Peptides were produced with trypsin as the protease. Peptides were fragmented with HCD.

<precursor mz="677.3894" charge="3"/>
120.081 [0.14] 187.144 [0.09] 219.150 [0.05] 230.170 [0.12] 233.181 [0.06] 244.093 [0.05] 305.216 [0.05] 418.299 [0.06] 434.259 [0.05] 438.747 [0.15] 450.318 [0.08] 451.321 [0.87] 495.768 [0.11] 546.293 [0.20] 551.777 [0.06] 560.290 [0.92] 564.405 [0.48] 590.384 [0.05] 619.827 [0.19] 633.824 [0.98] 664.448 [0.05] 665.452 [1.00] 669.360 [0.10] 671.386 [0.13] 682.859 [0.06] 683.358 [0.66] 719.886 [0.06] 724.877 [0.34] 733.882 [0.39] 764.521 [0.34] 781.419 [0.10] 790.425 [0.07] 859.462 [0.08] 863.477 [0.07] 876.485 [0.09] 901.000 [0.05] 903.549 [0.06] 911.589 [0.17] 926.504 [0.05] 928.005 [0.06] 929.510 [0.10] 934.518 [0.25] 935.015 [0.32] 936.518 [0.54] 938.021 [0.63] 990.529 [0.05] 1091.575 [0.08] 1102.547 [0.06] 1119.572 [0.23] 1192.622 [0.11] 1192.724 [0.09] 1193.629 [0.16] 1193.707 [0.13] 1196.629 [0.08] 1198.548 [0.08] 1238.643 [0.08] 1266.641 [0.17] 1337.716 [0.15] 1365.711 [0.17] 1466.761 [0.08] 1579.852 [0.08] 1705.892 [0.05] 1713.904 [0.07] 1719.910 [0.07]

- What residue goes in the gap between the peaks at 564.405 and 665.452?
  Subtraction gives 101.047, which matches the residue mass of threonine (T) (101.048).

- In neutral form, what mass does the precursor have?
  (m/z − 1.00728) × 3 = 2029.146 Da.

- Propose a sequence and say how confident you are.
  (+304.21)-RTNAENEFVTIK(+304.21) (0.99)

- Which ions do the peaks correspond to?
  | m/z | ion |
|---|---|
| 665.452 | y3 |
| 633.824 | b8²⁺ |
| 560.290 | b7²⁺ |
| 451.321 | y1 |
| 683.358 | b9²⁺ |
| 564.405 | y2 |
| 733.882 | b10²⁺ |
| 764.521 | y4 |
| 724.877 | b10-H2O²⁺ |
| 1119.572 | b7 |
| 1266.641 | b8 |
| 911.589 | y5 |
| 1365.711 | b9 |
| 1337.716 | a9 |
| 438.747 | b5²⁺ |
| 120.081 | Imm-F |
| 671.386 | p-H2O³⁺ |
| 495.768 | b6²⁺ |
| 781.419 | b11-H2O²⁺ |
| 876.485 | b5 |
| 1466.761 | b10 |
| 1579.852 | b11 |
| 1238.643 | a8 |
| 1091.575 | a7 |
| 859.462 | b5-NH3 |
| 790.425 | b11²⁺ |
| 1102.547 | b7-NH3 |
| 551.777 | b7-NH3²⁺ |
| 305.216 | whole tag |
| 244.093 | internal EN |
| 990.529 | b6 |

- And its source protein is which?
  Keratin, type II cytoskeletal 1 (Krt1, P04104), residues 285 to 296 (not unique: other genes encoding it, 1).

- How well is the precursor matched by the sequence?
  Using the theoretical m/z of 677.3891, one obtains an error of +0.5 ppm.

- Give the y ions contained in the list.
  y1, y2, y3, y4 and y5.